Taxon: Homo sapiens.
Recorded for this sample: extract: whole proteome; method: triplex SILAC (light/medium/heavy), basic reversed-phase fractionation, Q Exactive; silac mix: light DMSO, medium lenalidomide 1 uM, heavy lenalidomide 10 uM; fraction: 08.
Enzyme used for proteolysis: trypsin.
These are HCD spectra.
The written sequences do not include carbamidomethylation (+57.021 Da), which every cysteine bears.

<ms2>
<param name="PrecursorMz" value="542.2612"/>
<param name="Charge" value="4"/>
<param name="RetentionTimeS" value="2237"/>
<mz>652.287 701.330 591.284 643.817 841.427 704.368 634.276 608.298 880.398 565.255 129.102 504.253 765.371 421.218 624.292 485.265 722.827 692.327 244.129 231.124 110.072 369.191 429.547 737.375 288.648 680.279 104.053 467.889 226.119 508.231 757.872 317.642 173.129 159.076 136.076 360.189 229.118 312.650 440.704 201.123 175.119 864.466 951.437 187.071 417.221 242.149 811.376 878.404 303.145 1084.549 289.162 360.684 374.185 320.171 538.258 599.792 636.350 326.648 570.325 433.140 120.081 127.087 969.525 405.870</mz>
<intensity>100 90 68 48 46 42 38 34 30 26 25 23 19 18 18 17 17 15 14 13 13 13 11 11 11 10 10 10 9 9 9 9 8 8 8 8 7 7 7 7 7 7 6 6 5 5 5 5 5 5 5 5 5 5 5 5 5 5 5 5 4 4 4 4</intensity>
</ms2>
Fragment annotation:
652.287	b6
701.330	y12^2
591.284	y5
643.817	y11^2
841.427	y7
704.368	y6
634.276	b6-18
608.298	y10^2
880.398	b8
565.255	b5
504.253	y4
765.371	b7
421.218	y7^2
624.292	a6
485.265	y8^2
722.827	b13-18^2
692.327	y12-18^2
244.129	internal DK
110.072	immonium H
429.547	y11^3
737.375	a7
104.053	immonium M
467.889	y12^3
508.231	b4
757.872	y13^2
317.642	b6-18^2
173.129	internal SL-28
159.076	internal DA-28
136.076	immonium Y
229.118	internal LD
440.704	b8^2
201.123	internal SL
175.119	y1
951.437	b9
187.071	internal DA
417.221	y3
303.145	b2-17
1084.549	y9
289.162	y2
374.185	b7-18^2
320.171	b2
326.648	b6^2
433.140	internal DAMD
969.525	y8
405.870	y10^3
Call: YRGMGSLDAMDKHLSSQNR
How sure: 0.99
Precursor error: +2.3 ppm | Explained intensity: 85% | Bond coverage: 16 of 18 | From protein: Inosine-5'-monophosphate dehydrogenase 2 (IMPDH2, P12268) | Species: Homo sapiens | Residues the ladder does not order: Y1-R2, G3-M4